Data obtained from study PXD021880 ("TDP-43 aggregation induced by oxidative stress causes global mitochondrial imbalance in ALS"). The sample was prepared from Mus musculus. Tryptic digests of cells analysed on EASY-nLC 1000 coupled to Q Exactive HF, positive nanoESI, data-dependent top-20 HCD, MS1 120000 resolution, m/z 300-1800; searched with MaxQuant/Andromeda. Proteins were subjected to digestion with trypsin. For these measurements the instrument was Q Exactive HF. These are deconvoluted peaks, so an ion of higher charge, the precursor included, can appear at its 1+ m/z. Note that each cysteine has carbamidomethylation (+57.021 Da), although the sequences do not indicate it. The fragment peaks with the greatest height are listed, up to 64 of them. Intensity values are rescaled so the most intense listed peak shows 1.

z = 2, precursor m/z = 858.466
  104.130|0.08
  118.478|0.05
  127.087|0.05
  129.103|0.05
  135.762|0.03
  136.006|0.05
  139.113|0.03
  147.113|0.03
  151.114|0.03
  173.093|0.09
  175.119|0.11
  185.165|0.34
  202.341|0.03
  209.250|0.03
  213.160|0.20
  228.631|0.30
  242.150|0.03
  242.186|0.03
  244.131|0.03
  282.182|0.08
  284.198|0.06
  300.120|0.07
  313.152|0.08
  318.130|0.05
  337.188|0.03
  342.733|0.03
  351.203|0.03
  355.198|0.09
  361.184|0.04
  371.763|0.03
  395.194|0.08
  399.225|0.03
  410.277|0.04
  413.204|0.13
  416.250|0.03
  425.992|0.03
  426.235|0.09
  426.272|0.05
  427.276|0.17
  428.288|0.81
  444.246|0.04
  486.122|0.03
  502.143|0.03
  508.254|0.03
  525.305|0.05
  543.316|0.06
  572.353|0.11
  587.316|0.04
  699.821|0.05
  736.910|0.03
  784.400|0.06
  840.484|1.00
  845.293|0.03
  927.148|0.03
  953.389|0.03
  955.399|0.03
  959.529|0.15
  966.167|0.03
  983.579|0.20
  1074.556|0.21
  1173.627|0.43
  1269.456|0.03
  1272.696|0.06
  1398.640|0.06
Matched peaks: 1173.627 [y11]; 1074.556 [y10]; 959.529 [y9]; 572.353 [y5]; 175.119 [y1]; 426.235 [b5-H2O]; 173.093 [b2]; 313.152 [b4-H2O]; 543.316 [b6]; 1272.696 [y12]; 525.305 [b6-H2O]; 587.316 [y11^2]; 444.246 [b5]; 736.910 [y14^2]; 416.250 [a5]; 244.131 [b3]
Ranked matches: {"TAASLVVDSGKDGVQIR": "99%"}
Modifications: none; Chemical formula: C72H126N22O26; Explained intensity: 25%; Backbone bonds with an ion: 8 of 16; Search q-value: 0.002; Protein match: G patch domain-containing protein 4 (Gpatch4, Q3TFK5); Protein positions: 72-88; Taxon: Mus musculus; Precursor neutral mass: 1714.917 Da